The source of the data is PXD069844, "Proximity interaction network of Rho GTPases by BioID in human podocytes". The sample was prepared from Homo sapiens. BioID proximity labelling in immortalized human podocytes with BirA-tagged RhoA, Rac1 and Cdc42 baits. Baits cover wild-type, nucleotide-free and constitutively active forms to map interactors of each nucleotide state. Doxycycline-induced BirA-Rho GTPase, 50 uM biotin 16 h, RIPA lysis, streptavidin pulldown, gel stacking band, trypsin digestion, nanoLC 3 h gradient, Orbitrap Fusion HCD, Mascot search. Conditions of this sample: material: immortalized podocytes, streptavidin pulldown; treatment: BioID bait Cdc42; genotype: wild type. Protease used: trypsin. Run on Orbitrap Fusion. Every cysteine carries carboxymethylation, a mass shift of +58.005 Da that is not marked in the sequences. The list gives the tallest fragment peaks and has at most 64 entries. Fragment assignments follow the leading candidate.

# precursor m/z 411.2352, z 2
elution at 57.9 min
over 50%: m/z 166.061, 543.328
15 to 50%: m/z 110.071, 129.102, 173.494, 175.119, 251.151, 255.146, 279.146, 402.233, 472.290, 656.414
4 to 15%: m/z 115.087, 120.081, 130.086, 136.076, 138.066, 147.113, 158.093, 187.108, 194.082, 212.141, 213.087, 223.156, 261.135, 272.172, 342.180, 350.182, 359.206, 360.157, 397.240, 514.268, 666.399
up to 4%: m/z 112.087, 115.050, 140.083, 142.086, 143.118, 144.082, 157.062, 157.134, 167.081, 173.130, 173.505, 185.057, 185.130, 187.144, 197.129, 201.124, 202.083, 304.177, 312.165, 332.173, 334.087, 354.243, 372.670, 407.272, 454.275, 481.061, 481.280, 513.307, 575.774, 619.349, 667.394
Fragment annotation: 175.12 -> y1 +R; 272.17 -> y2 +P; 359.21 -> y3 +S; 472.29 -> y4 +L; 543.33 -> y5 +A; 656.41 -> y6 +I; 166.06 -> b1 +[Formyl]-H; 279.15 -> b2 +I; 350.18 -> b3 +A; 158.09 -> y1-17; 255.15 -> y2-17; 342.18 -> y3-17; 454.28 -> y4-18; 261.14 -> b2-18; 332.17 -> b3-18; 138.07 -> a1; 251.15 -> a2; 402.23 -> prec-18(2+); 157.13 -> int. IA-28; 173.13 -> int. LS-28; 185.13 -> int. IA; 201.12 -> int. LS; 110.07 -> H immonium; 112.09 -> R-17 immonium
ID: [Formyl]-HIALSPR
Confidence: 85%
Other contenders: none
Modified residues: formylation on the N-terminus; Formula: C36H60N12O10; Calculated monoisotopic mass: 820.4555 Da; Matched intensity: 68%; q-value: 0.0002